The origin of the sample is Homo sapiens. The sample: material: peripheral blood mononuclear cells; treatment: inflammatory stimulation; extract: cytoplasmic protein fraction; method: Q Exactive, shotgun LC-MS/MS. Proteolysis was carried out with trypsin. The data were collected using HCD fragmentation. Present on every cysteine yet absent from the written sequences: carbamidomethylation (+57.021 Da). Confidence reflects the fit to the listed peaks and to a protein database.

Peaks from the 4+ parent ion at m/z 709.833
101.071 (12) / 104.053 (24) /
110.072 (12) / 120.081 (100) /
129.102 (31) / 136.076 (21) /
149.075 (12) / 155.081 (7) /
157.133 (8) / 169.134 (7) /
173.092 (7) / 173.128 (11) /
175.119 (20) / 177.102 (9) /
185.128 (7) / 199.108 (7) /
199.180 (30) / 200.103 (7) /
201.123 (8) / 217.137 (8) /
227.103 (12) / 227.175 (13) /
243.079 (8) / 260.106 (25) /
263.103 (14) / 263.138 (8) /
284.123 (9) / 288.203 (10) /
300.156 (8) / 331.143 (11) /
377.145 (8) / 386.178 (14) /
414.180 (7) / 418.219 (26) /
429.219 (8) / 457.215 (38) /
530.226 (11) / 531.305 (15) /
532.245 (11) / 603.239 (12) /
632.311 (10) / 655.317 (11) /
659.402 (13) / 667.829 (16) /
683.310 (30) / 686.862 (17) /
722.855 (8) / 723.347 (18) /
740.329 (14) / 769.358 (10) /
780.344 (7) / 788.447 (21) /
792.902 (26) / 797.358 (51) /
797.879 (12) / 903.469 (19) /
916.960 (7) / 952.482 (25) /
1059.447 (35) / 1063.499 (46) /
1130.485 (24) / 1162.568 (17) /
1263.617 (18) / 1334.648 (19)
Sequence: NRDAPEGGFDAIMQATVCDEKIGWR
Confidence: near certain
Modified residues: only the fixed ones
Formula: C120H186N36O40S2
Calculated mass: 2835.3068 Da
Bond coverage: 17 of 24
Protein: Integrin beta-3 (ITGB3, P05106)
Residues: 241-265
Precursor neutral mass: 2835.303 Da
Order taken from the database: N1-D3, P5-E6, F9-D10, I12-Q14, G23-W24
Ion assignments: 120.081 [imm. F], 797.358 [b8], 1063.499 [y8], 457.215 [b4], 1059.447 [b10], 683.310 [b6], 418.219 [y3], 260.106 [MQ internal], 104.053 [imm. M], 1130.485 [b11], 788.447 [y6], 175.119 [y1], 1334.648 [y11], 903.469 [y7], 723.347 [y12-NH3 2+], 1263.617 [y10], 1162.568 [y9], 667.829 [y11 2+], 531.305 [y4], 386.178 [b3], 263.103 [FD internal], 740.329 [b7], 659.402 [y5], 227.103 [PE internal], 101.071 [imm. Q], 603.239 [PEGGFD internal], 173.128 [TV-CO internal], 530.226 [b10 2+], 655.317 [a6], 331.143 [MQA internal], 769.358 [a8], 632.311 [y10 2+], 284.123 [DAP internal], 722.855 [y12-H2O 2+], 377.145 [GGFD internal], 300.156 [DAI internal], 157.133 [AI-CO internal], 201.123 [TV internal], 429.219 [a4], 173.092 [AT internal], 185.128 [AI internal], 199.108 [PE-CO internal], 200.103 [QA internal], 155.081 [AT-H2O internal]